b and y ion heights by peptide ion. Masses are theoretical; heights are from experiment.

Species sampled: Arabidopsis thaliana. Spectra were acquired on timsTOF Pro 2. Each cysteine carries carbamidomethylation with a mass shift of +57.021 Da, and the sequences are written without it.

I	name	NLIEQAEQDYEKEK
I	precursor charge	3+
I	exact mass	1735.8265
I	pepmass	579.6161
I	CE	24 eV
ProductMz;Abund;ion
341.218;57.3;b3
404.250;51.9;y3
406.195;28.6;y6(2+)
470.261;60.5;b4
533.293;48.7;y4
570.264;80.5;y9(2+)
698.815;78.9;y11(2+)
755.357;100.0;y12(2+)
811.383;40.0;y6
939.442;32.4;y7
1068.484;36.2;y8
1267.580;43.2;y10

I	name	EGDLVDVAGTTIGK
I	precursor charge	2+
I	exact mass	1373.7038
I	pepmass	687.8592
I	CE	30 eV
ProductMz;Abund;ion
302.098;45.3;b3
317.218;73.9;y3
415.182;68.5;b4
514.251;37.9;b5
576.335;100.0;y6
629.278;23.6;b6
647.372;61.6;y7
728.346;55.2;b7
746.441;59.1;y8
799.383;44.8;b8
861.468;96.5;y9
960.536;22.7;y10
1073.620;60.6;y11
1188.647;37.9;y12

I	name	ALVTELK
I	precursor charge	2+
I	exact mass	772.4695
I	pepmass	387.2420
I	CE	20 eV
ProductMz;Abund;ion
260.197;70.0;y2
389.239;37.5;y3
490.287;100.0;y4
589.356;50.6;y5
702.440;58.1;y6

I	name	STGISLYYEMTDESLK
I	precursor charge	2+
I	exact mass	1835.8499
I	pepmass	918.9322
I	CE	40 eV
ProductMz;Abund;ion
246.108;62.9;b3
359.193;22.2;b4
446.225;70.6;b5
476.271;100.0;y4
559.309;38.0;b6
692.346;17.2;y6
722.372;19.5;b7
823.387;41.2;y7
952.429;18.6;y8
1115.493;74.2;y9
1278.556;25.8;y10